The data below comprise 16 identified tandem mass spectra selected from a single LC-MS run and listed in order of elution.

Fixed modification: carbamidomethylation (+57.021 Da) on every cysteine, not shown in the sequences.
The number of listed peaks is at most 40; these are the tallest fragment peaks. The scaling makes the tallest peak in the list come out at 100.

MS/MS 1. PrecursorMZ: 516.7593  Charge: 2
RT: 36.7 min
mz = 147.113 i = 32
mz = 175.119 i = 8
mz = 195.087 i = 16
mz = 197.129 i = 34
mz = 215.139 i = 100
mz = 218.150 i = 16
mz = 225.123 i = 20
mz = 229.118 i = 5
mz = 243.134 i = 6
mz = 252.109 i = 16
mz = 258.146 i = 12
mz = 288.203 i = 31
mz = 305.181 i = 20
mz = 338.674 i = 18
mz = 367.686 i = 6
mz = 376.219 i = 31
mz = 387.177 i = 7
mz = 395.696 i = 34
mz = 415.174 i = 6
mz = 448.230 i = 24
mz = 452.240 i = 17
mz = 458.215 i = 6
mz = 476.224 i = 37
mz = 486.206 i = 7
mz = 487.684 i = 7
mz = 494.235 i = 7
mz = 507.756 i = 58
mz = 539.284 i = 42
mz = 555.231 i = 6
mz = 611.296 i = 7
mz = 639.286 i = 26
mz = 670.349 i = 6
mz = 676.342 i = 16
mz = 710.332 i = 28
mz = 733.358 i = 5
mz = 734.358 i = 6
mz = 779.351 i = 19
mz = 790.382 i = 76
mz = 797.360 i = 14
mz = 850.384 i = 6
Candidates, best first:
* ELGGHYASAK, probability 0.99
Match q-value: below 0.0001; Source protein: Flagellar P-ring protein (flgI, Q6MQD7); Stretches of unproven order: none
Annotated peaks: 147.113 is y(1), 195.087 is GH internal, 215.139 is a(2), 218.150 is y(2), 225.123 is b(2)-18, 243.134 is b(2), 252.109 is GGH internal, 305.181 is y(3), 338.674 is y(6)(2+), 376.219 is y(4), 395.696 is y(8)(2+), 415.174 is GGHY internal, 452.240 is y(9)(2+), 476.224 is b(5)-18, 494.235 is b(5), 507.756 is precursor-18(2+), 539.284 is y(5), 639.286 is b(6)-18, 676.342 is y(6), 710.332 is b(7)-18, 733.358 is y(7), 790.382 is y(8), 797.360 is b(8)-18

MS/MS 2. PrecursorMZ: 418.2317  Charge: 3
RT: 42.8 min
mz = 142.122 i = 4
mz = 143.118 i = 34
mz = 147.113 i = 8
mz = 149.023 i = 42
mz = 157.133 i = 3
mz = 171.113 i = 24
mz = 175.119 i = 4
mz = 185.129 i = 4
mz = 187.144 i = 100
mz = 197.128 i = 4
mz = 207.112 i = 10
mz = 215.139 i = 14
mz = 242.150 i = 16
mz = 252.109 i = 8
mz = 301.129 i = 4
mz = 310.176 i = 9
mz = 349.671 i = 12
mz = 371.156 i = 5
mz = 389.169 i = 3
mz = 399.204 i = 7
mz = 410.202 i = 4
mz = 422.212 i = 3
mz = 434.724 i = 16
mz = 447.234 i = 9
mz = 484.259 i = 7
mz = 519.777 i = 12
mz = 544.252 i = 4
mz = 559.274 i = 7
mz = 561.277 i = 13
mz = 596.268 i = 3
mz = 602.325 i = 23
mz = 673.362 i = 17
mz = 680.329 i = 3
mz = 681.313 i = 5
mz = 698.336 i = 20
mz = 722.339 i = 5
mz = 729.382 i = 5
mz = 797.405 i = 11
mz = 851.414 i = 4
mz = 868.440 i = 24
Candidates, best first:
* TLAVAVHNHYK, probability 0.99
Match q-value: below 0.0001; Source protein: ATP-dependent Clp protease ATP-binding subunit ClpX (clpX, Q6MH12); Stretches of unproven order: T1-L2
Annotated peaks: 143.118 is AV-28 internal, 147.113 is y(1), 157.133 is LA-28 internal, 171.113 is AV internal, 185.129 is LA internal, 187.144 is a(2), 197.128 is b(2)-18, 215.139 is b(2), 242.150 is AVA internal, 252.109 is HN internal, 301.129 is HY internal, 310.176 is y(2), 349.671 is y(5)(2+), 389.169 is HNH internal, 399.204 is y(6)(2+), 422.212 is AVHN internal, 434.724 is y(7)(2+), 447.234 is y(3), 484.259 is y(8)(2+), 519.777 is y(9)(2+), 544.252 is y(4)-17, 561.277 is y(4), 681.313 is y(5)-17, 698.336 is y(5), 797.405 is y(6), 851.414 is y(7)-17, 868.440 is y(7)

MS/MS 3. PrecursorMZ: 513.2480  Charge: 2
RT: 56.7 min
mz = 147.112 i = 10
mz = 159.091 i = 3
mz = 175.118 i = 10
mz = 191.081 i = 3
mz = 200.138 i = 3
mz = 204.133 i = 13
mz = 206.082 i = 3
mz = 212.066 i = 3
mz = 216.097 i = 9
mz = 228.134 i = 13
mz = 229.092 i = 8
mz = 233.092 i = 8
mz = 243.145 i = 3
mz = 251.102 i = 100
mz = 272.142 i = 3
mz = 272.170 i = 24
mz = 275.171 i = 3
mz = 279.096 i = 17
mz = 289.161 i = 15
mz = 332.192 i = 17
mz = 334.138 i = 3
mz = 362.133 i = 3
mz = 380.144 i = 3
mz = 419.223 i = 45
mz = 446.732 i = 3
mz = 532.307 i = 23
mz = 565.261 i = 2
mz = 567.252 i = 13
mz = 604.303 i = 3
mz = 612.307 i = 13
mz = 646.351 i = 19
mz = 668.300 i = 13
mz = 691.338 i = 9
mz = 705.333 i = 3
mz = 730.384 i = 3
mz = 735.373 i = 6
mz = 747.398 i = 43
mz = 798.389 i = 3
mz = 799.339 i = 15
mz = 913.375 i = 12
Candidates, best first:
* DYTNISGAGK, probability 0.99
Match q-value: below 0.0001; Stretches of unproven order: D1-Y2
Annotated peaks: 147.112 is y(1), 204.133 is y(2), 216.097 is TN internal, 251.102 is a(2), 275.171 is y(3), 279.096 is b(2), 332.192 is y(4), 362.133 is b(3)-18, 380.144 is b(3), 419.223 is y(5), 446.732 is y(9)-18(2+), 532.307 is y(6), 646.351 is y(7), 747.398 is y(8)
Apparently also in the isolation window: INMTYDNR/2 at m/z 513.74, with 175.118 is y(1), 228.134 is b(2), 289.161 is y(2), 567.252 is y(4), 668.300 is y(5), 799.339 is y(6), 913.375 is y(7)

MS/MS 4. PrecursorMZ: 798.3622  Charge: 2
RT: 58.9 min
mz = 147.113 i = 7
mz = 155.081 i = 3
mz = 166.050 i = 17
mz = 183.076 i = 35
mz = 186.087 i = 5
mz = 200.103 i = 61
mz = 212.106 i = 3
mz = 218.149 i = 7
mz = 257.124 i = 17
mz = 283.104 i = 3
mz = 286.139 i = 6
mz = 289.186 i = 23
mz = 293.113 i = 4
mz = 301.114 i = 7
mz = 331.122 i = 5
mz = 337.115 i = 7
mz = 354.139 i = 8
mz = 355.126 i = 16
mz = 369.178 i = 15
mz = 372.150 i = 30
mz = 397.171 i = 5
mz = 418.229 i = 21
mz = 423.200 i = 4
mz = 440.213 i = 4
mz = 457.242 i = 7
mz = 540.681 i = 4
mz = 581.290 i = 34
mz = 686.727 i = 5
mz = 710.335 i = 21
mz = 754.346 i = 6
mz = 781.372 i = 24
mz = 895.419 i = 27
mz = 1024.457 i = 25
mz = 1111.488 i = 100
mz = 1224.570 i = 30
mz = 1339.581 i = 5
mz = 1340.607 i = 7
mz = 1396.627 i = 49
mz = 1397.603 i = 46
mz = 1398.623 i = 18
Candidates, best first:
* AQGDISENAEYEAAK, probability 0.99
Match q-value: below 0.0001; Source protein: Transcription elongation factor GreA (greA, A0A150WIW4); Stretches of unproven order: A1-Q2
Annotated peaks: 147.113 is y(1), 183.076 is b(2)-17, 186.087 is QG internal, 200.103 is b(2), 218.149 is y(2), 257.124 is b(3), 286.139 is GDI internal, 289.186 is y(3), 293.113 is EY internal, 301.114 is QGD internal, 331.122 is SEN internal, 354.139 is b(4)-18, 355.126 is b(4)-17, 372.150 is b(4), 418.229 is y(4), 581.290 is y(5), 710.335 is y(6), 781.372 is y(7), 895.419 is y(8), 1024.457 is y(9), 1111.488 is y(10), 1224.570 is y(11), 1396.627 is y(13)

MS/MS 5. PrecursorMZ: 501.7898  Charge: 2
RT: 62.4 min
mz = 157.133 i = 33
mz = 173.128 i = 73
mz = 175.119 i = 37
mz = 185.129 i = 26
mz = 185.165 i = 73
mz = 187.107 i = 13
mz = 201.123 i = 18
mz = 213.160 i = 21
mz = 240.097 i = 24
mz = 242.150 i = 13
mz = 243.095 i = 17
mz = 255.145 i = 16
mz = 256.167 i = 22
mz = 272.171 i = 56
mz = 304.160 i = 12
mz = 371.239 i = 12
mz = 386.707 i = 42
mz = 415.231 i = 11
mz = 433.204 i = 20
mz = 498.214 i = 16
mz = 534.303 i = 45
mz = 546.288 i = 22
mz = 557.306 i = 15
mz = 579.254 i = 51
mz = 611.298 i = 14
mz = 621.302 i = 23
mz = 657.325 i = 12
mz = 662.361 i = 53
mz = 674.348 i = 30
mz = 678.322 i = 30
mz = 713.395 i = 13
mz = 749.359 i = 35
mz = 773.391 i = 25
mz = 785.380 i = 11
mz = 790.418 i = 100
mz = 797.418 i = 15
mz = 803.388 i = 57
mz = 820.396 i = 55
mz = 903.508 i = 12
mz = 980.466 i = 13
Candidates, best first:
* VIQQYVPR, probability 0.99
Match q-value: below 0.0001; Stretches of unproven order: none
Annotated peaks: 175.119 is y(1), 185.165 is a(2), 213.160 is b(2), 255.145 is y(2)-17, 272.171 is y(2), 371.239 is y(3), 534.303 is y(4), 662.361 is y(5), 713.395 is b(6)-18, 773.391 is y(6)-17, 790.418 is y(6), 903.508 is y(7)
Apparently also in the isolation window: ALAAVGSMER/2 at m/z 502.76, with 185.129 is b(2), 256.167 is b(3), 304.160 is y(2), 579.254 is y(5), 678.322 is y(6), 749.359 is y(7), 820.396 is y(8)

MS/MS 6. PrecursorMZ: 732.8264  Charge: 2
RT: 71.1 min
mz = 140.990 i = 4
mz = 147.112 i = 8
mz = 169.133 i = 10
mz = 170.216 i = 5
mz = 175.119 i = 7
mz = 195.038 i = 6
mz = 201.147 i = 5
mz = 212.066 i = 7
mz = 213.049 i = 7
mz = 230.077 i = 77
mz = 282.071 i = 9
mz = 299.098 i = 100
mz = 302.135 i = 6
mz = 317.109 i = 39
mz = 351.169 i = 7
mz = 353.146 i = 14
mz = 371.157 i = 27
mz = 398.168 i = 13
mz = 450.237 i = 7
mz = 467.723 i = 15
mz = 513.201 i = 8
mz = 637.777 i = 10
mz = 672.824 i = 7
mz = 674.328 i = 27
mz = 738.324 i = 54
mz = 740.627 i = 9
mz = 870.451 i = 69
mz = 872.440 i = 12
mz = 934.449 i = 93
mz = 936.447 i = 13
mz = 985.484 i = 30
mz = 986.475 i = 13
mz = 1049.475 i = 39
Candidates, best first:
* DNSVDPVGACVGM[Oxidation]K, probability 0.99
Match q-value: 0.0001; Source protein: Transcription termination/antitermination protein NusA (nusA, A0A150WBV4); Stretches of unproven order: D1-N2, P6-V7, G8-C10, G12-M13
Annotated peaks: 147.112 is y(1), 212.066 is b(2)-18, 213.049 is b(2)-17, 230.077 is b(2), 299.098 is b(3)-18, 302.135 is SVD internal, 317.109 is b(3), 351.169 is y(3), 398.168 is b(4)-18, 450.237 is y(4), 467.723 is y(9)(2+), 674.328 is y(7)-64, 738.324 is y(7), 870.451 is y(9)-64, 934.449 is y(9), 1049.475 is y(10)

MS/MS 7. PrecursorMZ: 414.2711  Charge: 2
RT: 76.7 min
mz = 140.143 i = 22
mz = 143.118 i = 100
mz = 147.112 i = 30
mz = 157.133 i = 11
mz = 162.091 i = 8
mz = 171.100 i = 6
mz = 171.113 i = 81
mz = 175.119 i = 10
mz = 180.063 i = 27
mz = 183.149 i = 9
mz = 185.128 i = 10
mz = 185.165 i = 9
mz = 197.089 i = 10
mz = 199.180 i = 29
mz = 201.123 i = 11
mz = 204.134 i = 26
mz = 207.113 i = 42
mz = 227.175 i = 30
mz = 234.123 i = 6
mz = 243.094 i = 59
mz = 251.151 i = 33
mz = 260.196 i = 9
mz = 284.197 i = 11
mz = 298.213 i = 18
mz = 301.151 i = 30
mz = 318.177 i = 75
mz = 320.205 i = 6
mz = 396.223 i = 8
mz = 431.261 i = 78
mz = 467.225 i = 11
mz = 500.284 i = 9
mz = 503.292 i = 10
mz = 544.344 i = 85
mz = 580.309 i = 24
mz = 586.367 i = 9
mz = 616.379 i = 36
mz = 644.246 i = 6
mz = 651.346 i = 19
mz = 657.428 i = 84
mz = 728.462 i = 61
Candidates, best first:
* VALLLNGK, probability 0.99
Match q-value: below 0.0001; Source protein: ABC transporter ATP-binding protein (B9G79_02410, A0A1Z3N4V9); Stretches of unproven order: none
Annotated peaks: 143.118 is a(2), 147.112 is y(1), 157.133 is AL-28 internal, 171.113 is b(2), 185.128 is AL internal, 199.180 is LL-28 internal, 204.134 is y(2), 227.175 is LL internal, 284.197 is b(3), 298.213 is ALL internal, 301.151 is y(3)-17, 318.177 is y(3), 431.261 is y(4), 544.344 is y(5), 657.428 is y(6), 728.462 is y(7)

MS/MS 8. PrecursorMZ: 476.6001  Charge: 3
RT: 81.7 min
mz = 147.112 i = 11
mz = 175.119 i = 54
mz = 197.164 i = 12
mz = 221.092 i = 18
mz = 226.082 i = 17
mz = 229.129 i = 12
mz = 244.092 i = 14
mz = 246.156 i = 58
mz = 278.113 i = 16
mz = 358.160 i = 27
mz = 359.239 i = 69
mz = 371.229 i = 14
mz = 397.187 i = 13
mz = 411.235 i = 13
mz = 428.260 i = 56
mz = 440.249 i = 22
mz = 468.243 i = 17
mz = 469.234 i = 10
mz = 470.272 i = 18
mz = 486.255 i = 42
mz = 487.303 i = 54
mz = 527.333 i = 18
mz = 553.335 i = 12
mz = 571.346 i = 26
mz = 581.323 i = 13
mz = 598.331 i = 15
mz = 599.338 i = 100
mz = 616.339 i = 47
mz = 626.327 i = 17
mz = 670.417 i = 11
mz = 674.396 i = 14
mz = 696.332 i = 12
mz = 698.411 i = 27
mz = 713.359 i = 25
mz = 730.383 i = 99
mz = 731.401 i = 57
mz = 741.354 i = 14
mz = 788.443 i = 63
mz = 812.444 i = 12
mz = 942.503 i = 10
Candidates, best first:
* KIEDLVNEQIAR, probability 0.99
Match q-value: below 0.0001; Source protein: Alanine--tRNA ligase (alaS, P61698); Stretches of unproven order: K1-E3
Annotated peaks: 175.119 is y(1), 226.082 is NE-18 internal, 229.129 is y(2)-17, 244.092 is NE internal, 246.156 is y(2), 358.160 is IED internal, 359.239 is y(3), 371.229 is b(3), 468.243 is b(4)-18, 470.272 is y(4)-17, 486.255 is b(4), 487.303 is y(4), 571.346 is a(5), 581.323 is b(5)-18, 598.331 is y(5)-18, 599.338 is b(5), 616.339 is y(5), 698.411 is b(6), 713.359 is y(6)-17, 730.383 is y(6), 812.444 is b(7)

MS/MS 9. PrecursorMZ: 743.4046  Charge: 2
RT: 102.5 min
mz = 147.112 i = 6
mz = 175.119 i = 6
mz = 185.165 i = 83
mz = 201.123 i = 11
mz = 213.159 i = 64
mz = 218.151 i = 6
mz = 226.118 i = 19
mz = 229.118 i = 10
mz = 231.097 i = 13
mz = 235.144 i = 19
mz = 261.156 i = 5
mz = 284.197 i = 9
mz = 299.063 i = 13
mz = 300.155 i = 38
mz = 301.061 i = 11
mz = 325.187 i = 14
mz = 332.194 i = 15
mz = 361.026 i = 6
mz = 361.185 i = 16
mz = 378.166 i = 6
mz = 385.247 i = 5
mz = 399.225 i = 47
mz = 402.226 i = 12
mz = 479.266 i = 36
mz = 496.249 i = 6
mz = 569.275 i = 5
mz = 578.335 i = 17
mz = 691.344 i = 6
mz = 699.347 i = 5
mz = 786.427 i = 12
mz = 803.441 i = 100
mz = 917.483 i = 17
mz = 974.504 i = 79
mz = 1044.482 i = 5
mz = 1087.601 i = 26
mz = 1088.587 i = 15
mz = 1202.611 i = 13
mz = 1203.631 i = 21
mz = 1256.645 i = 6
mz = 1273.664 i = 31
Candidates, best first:
* VLADIGNPQVFNAK, probability 0.99
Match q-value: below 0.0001; Source protein: Uncharacterized protein (B9G79_04000, A0A1Z3N5P7); Stretches of unproven order: V1-L2, P8-Q9
Annotated peaks: 147.112 is y(1), 185.165 is a(2), 201.123 is y(2)-17, 213.159 is b(2), 218.151 is y(2), 226.118 is PQ internal, 229.118 is DI internal, 284.197 is b(3), 300.155 is LAD internal, 325.187 is PQV internal, 332.194 is y(3), 399.225 is b(4), 402.226 is y(7)(2+), 479.266 is y(4), 578.335 is y(5), 786.427 is y(7)-17, 803.441 is y(7), 917.483 is y(8), 974.504 is y(9), 1087.601 is y(10), 1202.611 is y(11), 1256.645 is y(12)-17, 1273.664 is y(12)

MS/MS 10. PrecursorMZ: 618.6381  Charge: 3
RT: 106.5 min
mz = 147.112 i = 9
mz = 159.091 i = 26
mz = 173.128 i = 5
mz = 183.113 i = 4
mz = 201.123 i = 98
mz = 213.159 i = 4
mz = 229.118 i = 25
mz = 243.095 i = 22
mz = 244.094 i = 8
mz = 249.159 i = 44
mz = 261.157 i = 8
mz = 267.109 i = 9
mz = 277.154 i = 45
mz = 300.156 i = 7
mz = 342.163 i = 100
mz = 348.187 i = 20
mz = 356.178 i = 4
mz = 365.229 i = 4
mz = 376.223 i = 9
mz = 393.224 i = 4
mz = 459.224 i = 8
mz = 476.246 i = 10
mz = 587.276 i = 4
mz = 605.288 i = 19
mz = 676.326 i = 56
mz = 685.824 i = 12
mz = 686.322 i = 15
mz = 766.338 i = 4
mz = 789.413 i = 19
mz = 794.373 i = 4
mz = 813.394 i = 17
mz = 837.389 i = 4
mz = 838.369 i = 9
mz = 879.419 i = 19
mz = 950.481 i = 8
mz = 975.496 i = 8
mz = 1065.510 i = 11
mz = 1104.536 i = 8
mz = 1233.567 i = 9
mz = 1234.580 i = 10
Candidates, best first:
* DLAAIHEEWLAEQSGGK, probability 0.99
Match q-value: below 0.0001; Source protein: Putative fibronectin/fibrinogen-binding protein (Bd1021, Q6MP44); Stretches of unproven order: D1-L2, A4-I5
Annotated peaks: 147.112 is y(1), 159.091 is W immonium, 201.123 is a(2), 229.118 is b(2), 261.157 is y(3), 267.109 is HE internal, 300.156 is b(3), 348.187 is y(4), 393.224 is AAIH internal, 459.224 is y(5)-17, 476.246 is y(5), 587.276 is y(6)-18, 605.288 is y(6), 676.326 is y(7), 685.824 is y(12)(2+), 686.322 is y(12)(2+) isotope, 789.413 is y(8), 813.394 is y(15)(2+), 879.419 is b(8), 975.496 is y(9), 1065.510 is b(9), 1104.536 is y(10), 1233.567 is y(11), 1234.580 is y(11) isotope

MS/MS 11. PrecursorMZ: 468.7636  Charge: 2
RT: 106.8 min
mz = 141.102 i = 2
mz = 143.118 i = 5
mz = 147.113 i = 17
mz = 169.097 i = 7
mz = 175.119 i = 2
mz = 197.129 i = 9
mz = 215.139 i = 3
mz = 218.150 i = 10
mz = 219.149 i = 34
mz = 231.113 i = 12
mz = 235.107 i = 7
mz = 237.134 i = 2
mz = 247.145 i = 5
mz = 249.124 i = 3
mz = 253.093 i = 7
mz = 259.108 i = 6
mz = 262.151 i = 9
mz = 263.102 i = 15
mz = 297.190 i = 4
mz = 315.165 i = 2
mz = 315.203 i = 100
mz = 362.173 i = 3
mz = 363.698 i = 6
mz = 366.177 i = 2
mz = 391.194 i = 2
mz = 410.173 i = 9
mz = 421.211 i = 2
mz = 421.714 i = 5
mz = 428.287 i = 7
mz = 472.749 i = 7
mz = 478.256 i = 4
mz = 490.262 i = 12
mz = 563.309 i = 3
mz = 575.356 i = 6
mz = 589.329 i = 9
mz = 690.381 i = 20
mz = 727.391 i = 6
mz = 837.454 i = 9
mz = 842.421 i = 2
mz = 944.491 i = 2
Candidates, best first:
* VFDFIPAK, probability 0.99
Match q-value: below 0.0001; Source protein: Mannose-1-phosphate guanyltransferase (Bd0153, Q6MRD5); Stretches of unproven order: none
Annotated peaks: 141.102 is PA-28 internal, 147.113 is y(1), 169.097 is PA internal, 218.150 is y(2), 219.149 is a(2), 235.107 is FD-28 internal, 247.145 is b(2), 263.102 is FD internal, 297.190 is y(3)-18, 315.203 is y(3), 362.173 is b(3), 410.173 is FDF internal, 428.287 is y(4), 575.356 is y(5), 690.381 is y(6), 837.454 is y(7)

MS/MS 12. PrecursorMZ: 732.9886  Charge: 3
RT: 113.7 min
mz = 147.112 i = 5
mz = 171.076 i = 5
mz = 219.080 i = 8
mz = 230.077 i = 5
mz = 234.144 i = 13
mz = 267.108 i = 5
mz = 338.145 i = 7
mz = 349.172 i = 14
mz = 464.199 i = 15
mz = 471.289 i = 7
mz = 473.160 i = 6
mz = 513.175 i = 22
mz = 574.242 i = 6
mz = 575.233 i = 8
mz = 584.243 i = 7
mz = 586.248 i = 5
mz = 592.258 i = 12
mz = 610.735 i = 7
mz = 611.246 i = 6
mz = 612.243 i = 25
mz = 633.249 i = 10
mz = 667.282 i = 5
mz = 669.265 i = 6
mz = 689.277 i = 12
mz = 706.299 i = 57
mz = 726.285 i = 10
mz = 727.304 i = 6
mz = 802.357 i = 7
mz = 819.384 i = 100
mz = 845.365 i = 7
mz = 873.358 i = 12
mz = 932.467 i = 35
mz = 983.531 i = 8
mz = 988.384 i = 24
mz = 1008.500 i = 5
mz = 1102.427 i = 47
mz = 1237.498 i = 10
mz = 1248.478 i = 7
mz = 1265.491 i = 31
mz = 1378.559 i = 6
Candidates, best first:
* DM[Oxidation]EHVGGFDNFILNQDDSK, probability 0.90
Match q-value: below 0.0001; Source protein: Large ribosomal subunit protein bL28 (rpmB, A0A1Z3NAV2); Stretches of unproven order: D1-F11
Annotated peaks: 147.112 is y(1), 230.077 is DN internal, 234.144 is y(2), 267.108 is EH internal, 349.172 is y(3), 464.199 is y(4), 473.160 is NQDD internal, 574.242 is y(5)-18, 575.233 is y(5)-17, 592.258 is y(5), 633.249 is b(11)(2+), 689.277 is y(6)-17, 706.299 is y(6), 802.357 is y(7)-17, 819.384 is y(7), 932.467 is y(8), 1237.498 is a(11), 1265.491 is b(11), 1378.559 is b(12)

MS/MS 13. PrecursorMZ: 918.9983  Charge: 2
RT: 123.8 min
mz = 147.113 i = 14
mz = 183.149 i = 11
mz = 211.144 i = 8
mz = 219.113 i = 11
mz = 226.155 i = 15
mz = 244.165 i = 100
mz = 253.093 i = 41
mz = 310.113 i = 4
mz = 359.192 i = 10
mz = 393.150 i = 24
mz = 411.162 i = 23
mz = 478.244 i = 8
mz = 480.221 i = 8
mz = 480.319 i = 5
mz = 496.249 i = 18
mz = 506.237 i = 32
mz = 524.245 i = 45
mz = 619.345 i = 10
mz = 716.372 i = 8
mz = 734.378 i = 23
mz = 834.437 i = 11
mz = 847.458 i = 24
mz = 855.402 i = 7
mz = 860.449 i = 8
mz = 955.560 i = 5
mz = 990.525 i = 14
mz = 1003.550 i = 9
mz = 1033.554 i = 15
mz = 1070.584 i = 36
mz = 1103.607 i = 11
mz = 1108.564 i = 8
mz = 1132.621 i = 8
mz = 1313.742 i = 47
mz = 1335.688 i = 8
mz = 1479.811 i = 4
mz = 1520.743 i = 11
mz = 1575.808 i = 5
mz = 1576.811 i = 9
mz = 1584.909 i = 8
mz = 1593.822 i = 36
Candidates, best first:
* HDGTLPIIGVNTFIDPK, probability 0.99
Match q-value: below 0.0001; Source protein: Fused isobutyryl-CoA mutase (icmF, A0A162G9V9); Stretches of unproven order: H1-D2, P6-I7, G9-V10, N11-T12, F13-I14
Annotated peaks: 147.113 is y(1), 183.149 is LP-28 internal, 211.144 is LP internal, 226.155 is y(2)-18, 244.165 is y(2), 253.093 is b(2), 310.113 is b(3), 359.192 is y(3), 393.150 is b(4)-18, 411.162 is b(4), 480.319 is PIIGV internal, 496.249 is a(5), 506.237 is b(5)-18, 524.245 is b(5), 619.345 is y(5), 716.372 is b(7)-18, 734.378 is b(7), 834.437 is y(7), 847.458 is b(8), 990.525 is y(9), 1003.550 is b(10), 1103.607 is y(10), 1313.742 is y(12), 1575.808 is b(15)-18, 1576.811 is b(15)-17, 1584.909 is y(15), 1593.822 is b(15)

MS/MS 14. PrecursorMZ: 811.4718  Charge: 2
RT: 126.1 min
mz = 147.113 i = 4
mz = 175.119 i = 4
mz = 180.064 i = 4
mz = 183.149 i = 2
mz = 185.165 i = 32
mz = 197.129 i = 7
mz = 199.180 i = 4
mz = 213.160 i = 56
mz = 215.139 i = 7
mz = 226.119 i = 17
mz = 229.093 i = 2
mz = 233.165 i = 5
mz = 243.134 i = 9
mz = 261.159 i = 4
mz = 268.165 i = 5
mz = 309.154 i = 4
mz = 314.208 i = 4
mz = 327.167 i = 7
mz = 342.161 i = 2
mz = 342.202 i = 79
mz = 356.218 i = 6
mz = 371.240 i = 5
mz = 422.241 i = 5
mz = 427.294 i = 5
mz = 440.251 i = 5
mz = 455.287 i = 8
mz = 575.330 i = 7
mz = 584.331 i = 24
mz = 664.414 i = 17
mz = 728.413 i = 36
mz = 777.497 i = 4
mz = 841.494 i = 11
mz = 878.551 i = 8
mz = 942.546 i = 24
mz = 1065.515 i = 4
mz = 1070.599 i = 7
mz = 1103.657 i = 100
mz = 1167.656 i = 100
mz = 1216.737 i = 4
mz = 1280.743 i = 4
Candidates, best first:
* VLEIPQTLPM[Oxidation]LPVR, probability 0.99
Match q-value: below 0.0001; Source protein: Lon protease 2 (lon2, Q6MGP8); Stretches of unproven order: V1-L2, P9-L11, P12-V13
Annotated peaks: 175.119 is y(1), 185.165 is a(2), 197.129 is PV internal, 213.160 is b(2), 215.139 is TL internal, 226.119 is PQ internal, 243.134 is LE internal, 309.154 is PQT-18 internal, 314.208 is a(3), 327.167 is PQT internal, 342.202 is b(3), 356.218 is LEI internal, 371.240 is y(3), 427.294 is a(4), 440.251 is IPQT internal, 455.287 is b(4), 575.330 is y(10)-18(2+), 584.331 is y(10)(2+), 664.414 is y(6)-64, 728.413 is y(6), 777.497 is y(7)-64, 841.494 is y(7), 878.551 is y(8)-64, 942.546 is y(8), 1070.599 is y(9), 1103.657 is y(10)-64, 1167.656 is y(10), 1216.737 is y(11)-64, 1280.743 is y(11)

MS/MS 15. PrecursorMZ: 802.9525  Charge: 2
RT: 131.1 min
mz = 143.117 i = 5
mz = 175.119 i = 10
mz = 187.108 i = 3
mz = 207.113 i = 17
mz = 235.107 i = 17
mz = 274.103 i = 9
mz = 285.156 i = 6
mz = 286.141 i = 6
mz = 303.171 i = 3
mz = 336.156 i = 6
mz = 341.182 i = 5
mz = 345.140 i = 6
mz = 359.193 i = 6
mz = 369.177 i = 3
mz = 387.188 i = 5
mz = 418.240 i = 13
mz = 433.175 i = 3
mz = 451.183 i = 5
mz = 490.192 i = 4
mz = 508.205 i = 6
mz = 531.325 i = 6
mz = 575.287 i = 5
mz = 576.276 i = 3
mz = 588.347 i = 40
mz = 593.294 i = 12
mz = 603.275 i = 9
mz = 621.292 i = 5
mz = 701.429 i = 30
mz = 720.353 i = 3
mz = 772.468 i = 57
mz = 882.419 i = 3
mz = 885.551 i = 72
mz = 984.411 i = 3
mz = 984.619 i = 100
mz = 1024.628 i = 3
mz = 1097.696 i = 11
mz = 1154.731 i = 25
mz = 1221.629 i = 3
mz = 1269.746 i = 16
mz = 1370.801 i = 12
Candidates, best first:
* YATDGIVLALGIGSVR, probability 0.99
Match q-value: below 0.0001; Source protein: Hexapeptide transferase family protein (Bd1684, Q6MMF0); Stretches of unproven order: Y1-A2, G13-V15
Annotated peaks: 175.119 is y(1), 187.108 is SV internal, 207.113 is a(2), 235.107 is b(2), 274.103 is TDG internal, 286.141 is DGI internal, 336.156 is b(3), 345.140 is ATDG internal, 387.188 is TDGI internal, 418.240 is y(4), 433.175 is b(4)-18, 451.183 is b(4), 490.192 is b(5)-18, 508.205 is b(5), 531.325 is y(5), 588.347 is y(6), 593.294 is a(6), 603.275 is b(6)-18, 621.292 is b(6), 701.429 is y(7), 720.353 is b(7), 772.468 is y(8), 885.551 is y(9), 984.619 is y(10), 1097.696 is y(11), 1154.731 is y(12), 1269.746 is y(13), 1370.801 is y(14)

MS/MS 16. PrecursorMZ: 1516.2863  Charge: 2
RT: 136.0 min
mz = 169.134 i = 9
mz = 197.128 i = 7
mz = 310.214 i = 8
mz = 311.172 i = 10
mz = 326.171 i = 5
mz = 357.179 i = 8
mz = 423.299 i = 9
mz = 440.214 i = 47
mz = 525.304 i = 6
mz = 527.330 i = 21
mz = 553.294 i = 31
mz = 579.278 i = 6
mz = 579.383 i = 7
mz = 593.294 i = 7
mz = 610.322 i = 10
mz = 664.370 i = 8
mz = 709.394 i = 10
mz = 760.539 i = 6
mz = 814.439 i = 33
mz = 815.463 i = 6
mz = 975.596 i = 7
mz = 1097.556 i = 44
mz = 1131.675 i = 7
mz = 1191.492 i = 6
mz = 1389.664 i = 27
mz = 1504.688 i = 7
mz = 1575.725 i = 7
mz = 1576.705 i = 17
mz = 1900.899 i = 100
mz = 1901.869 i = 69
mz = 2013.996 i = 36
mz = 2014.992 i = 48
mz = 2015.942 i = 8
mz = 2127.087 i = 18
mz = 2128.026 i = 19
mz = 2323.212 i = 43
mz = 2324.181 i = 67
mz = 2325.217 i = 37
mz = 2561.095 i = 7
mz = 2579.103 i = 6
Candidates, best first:
* GVPVNELPVILPEVADYEPADTGEAPLAR, probability 0.90
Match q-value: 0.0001; Source protein: Leucine--tRNA ligase (leuS, Q6MQU3); Stretches of unproven order: G1-L7, P8-V9, P12-V14, Y17-E18, P19-D21, T22-E24, A25-R29
Annotated peaks: 169.134 is VP-28 internal, 197.128 is VP internal, 310.214 is LPV internal, 311.172 is PVN internal, 326.171 is PEV internal, 357.179 is NEL internal, 423.299 is LPVI internal, 440.214 is PVNE internal, 527.330 is y(5), 553.294 is PVNEL internal, 579.278 is b(6)-17, 709.394 is b(7), 814.439 is y(8), 1097.556 is y(11), 1131.675 is b(11), 1389.664 is y(13), 1504.688 is y(14), 1575.725 is y(15), 1900.899 is y(18), 2013.996 is y(19), 2014.992 is y(19) isotope, 2127.087 is y(20), 2323.212 is y(22)

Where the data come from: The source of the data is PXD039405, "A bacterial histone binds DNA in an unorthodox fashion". Digestion protease: trypsin. The fragmentation method was HCD.